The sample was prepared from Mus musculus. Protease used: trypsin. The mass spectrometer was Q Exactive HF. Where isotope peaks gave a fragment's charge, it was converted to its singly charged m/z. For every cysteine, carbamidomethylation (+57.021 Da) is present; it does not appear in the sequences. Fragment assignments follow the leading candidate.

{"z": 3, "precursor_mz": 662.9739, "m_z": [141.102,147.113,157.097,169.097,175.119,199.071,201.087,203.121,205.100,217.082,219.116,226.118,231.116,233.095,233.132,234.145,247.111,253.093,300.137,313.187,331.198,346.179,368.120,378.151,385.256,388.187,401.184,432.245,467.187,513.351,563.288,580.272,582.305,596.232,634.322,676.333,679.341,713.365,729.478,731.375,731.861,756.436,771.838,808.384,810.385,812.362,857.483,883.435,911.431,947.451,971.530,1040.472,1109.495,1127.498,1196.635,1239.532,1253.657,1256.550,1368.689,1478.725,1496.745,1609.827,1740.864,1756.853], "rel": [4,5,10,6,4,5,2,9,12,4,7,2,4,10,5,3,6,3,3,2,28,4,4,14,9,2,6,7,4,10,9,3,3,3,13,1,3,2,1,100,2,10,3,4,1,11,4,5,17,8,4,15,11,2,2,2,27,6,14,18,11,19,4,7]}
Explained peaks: 147.113 y1, 234.145 y2, 331.198 y3, 432.245 y4, 563.288 y5, 634.322 y6, 731.375 y7, 947.451 y9, 771.838 y14²⁺, 233.095 b2, 346.179 b3, 582.305 b5, 812.362 b7, 911.431 b8, 1040.472 b9, 1127.498 b10, 1256.550 b11, 313.187 y3-H2O, 157.097 y3-H2O²⁺, 713.365 y7-H2O, 1109.495 b10-H2O, 205.100 a2, 883.435 a8, 141.102 PA-CO internal, 169.097 PA internal, 199.071 ES-H2O internal, 217.082 ES internal, 253.093 HD internal, 300.137 PAM internal, 368.120 HDD internal, 401.184 PAMT internal, 467.187 VHDD internal
Top hit: TMIVHDDVESEPAMTPSK
Match confidence: 0.99
Mods: none | Molecular formula: C83H135N21O31S2 | Calculated mass: 1985.9074 Da | Error: -3.8 ppm | Matched intensity: 60% | Neutral mass: 1985.900 Da | Order not fixed by the main ion series: T1-M2